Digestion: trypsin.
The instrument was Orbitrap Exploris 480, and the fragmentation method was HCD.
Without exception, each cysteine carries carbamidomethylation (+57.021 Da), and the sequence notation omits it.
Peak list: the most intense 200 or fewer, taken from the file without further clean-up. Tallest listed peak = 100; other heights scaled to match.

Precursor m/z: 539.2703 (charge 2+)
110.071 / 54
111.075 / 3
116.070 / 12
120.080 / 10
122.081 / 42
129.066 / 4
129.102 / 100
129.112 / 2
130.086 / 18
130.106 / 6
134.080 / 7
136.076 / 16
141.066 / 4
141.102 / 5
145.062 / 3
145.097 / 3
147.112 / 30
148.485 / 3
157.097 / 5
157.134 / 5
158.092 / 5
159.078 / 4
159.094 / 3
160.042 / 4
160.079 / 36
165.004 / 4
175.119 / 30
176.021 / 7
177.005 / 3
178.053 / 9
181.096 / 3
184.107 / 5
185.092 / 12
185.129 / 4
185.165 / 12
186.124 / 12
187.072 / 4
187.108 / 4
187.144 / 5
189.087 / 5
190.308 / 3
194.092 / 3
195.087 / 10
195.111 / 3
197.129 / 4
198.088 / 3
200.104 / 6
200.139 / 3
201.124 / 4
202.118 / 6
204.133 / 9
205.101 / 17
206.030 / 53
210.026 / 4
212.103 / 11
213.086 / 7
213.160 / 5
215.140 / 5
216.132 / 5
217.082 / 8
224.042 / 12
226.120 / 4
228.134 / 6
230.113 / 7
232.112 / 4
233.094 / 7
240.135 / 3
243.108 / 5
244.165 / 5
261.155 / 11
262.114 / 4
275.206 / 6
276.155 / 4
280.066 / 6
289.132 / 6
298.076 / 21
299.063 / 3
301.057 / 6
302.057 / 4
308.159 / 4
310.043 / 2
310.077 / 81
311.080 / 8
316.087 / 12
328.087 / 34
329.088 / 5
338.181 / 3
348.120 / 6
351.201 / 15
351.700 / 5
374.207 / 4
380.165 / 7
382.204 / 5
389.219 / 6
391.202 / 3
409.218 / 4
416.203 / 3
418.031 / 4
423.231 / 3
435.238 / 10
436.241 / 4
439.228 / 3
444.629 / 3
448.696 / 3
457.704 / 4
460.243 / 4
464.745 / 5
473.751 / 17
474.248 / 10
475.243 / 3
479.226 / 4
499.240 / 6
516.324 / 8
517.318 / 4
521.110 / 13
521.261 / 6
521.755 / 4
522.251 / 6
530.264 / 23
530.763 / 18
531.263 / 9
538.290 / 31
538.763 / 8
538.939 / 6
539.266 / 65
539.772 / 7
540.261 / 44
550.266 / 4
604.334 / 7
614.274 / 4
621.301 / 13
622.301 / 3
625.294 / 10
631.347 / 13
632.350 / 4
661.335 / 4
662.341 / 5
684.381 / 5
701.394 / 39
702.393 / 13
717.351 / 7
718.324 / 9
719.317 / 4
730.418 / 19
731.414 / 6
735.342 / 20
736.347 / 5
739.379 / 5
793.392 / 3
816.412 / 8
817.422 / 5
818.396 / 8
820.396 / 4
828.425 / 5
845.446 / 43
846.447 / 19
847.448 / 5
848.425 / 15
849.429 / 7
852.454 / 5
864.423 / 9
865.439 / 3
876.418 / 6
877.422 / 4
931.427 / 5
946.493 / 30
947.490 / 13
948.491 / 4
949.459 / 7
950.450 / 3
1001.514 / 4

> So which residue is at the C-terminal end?
K = lysine.

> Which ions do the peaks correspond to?
y1 +K = 147.11; y2 +G = 204.13; y3 +G = 261.16; y5 +RV = 516.32; y6 +D = 631.35; y7 +V = 730.42; y8 +D = 845.45; y8^2 = 423.23; y9 +T = 946.49; y9^2 = 473.75; b2 +MT = 233.09; b3 +D = 348.12; b6 +VDR = 718.32; b9 +VGG = 931.43; y1-H2O = 129.10; y1-NH3 = 130.09; y2-H2O = 186.12; y2-NH3 = 187.11; y8-NH3 = 828.43; y9-H2O^2 = 464.75; b9-NH3^2 = 457.70; a2 = 205.10; parent-H2O^2 = 530.26; parent^2 = 539.27; R immonium = 129.11; y1-H2O iso1 = 130.11; y9^2 iso1 = 474.25; parent-H2O^2 iso1 = 530.76; parent-H2O^2 iso2 = 531.26; parent^2 iso1 = 539.77; y6 iso1 = 632.35; y8 iso1 = 846.45; y8 iso2 = 847.45; y9 iso1 = 947.49; y9 iso2 = 948.49

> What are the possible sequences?
MTDVDRVGGK
P(correct): 99%

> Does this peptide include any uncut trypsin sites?
After R6; 1 in total.

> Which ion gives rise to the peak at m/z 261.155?
The m/z 261.155 peak is y3, meaning the last 3 residues (GGK), charge 1+.

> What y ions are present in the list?
y1, y2, y3, y5, y6, y7, y8 and y9.